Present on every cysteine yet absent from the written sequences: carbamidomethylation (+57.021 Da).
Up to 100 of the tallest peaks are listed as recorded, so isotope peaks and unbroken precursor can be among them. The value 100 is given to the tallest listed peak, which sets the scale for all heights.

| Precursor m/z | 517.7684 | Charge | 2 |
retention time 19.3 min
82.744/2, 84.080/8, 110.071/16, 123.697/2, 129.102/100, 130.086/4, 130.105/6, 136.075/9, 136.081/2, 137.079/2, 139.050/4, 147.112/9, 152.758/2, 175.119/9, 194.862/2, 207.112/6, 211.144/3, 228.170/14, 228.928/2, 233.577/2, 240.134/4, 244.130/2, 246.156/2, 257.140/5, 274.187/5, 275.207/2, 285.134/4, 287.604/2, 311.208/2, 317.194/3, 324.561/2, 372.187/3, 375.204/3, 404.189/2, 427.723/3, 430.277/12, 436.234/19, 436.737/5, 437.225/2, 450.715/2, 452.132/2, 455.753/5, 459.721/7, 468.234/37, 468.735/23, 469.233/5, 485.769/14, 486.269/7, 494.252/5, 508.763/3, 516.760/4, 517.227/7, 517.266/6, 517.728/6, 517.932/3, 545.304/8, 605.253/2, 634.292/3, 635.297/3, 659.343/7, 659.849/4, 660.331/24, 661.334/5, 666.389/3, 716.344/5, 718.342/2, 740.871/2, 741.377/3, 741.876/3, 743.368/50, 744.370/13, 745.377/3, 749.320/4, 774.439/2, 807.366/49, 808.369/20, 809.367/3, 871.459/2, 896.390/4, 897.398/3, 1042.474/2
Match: VKM[Oxidation]DDIAAR
Conf.: 99%
Chemical formula: C42H75N13O15S
Calculated mass: 1033.5226 Da
Cleavages seen: 8 of 8
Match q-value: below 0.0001
Observed mass: 1033.522 Da
Labelled peaks: 175.119 y1 +R | 246.156 y2 +A | 317.194 y3 +A | 430.277 y4 +I | 545.304 y5 +D | 660.331 y6 +D | 807.366 y7 +M[Oxidation] | 404.189 y7^2 | 468.234 y8^2 +K | 228.170 b2 +VK | 375.204 b3 +M[Oxidation] | 718.342 b6 +DDI | 743.368 y7-CH4SO | 372.187 y7-CH4SO^2 | 871.459 y8-CH4SO | 436.234 y8-CH4SO^2 | 459.721 y8-NH3^2 | 211.144 b2-NH3 | 311.208 b3-CH4SO | 485.769 precursor-CH4SO^2 | 508.763 precursor-H2O^2 | 84.080 immonium K-NH3 | 436.737 y8-CH4SO^2 13C | 468.735 y8^2 13C | 469.233 y8^2 13C2 | 486.269 precursor-CH4SO^2 13C | 661.334 y6 13C | 744.370 y7-CH4SO 13C | 745.377 y7-CH4SO 13C2 | 808.369 y7 13C | 809.367 y7 13C2

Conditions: Derived from Prevotella intermedia ATCC 25611 = DSM 20706. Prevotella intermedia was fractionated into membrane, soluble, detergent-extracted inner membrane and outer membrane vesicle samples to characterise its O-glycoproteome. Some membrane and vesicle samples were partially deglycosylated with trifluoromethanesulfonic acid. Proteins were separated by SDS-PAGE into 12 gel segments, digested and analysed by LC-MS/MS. Conditions of this sample: strain: ATCC 25611. Enzyme: trypsin. Mass spectrometer used: Orbitrap Fusion Lumos.